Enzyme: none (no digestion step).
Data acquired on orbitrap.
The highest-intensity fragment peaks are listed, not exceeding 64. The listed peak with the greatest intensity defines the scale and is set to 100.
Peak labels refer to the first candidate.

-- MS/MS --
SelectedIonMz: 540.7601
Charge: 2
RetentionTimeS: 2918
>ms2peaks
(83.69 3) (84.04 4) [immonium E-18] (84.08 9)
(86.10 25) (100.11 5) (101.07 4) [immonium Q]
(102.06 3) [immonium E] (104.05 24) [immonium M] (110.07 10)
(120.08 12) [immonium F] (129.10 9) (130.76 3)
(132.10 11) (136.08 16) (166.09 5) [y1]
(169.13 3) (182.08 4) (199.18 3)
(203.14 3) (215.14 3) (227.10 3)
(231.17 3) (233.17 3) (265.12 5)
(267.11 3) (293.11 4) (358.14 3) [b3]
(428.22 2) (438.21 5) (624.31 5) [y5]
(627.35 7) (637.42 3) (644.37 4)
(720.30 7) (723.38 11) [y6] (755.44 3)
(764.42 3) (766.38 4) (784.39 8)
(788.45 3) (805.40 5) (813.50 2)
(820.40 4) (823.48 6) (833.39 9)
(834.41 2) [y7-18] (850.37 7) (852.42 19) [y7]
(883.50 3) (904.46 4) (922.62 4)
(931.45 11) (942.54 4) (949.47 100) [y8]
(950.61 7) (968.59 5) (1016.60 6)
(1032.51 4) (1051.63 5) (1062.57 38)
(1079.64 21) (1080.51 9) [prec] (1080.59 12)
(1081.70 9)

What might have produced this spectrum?
MPEVRQSSF (almost certain, 99%)

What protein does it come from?
Transportin-1 (TNPO1, Q92973), residues 688 to 696; number of other genes with the same peptide: 1.

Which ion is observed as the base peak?
m/z 949.47 is due to y8, that is, the last 8 residues (PEVRQSSF), charge 1+.

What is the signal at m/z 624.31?
The identity of the m/z 624.31 peak is y5: the last 5 residues (RQSSF), charge 1+.

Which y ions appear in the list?
y1, y5, y6, y7 and y8.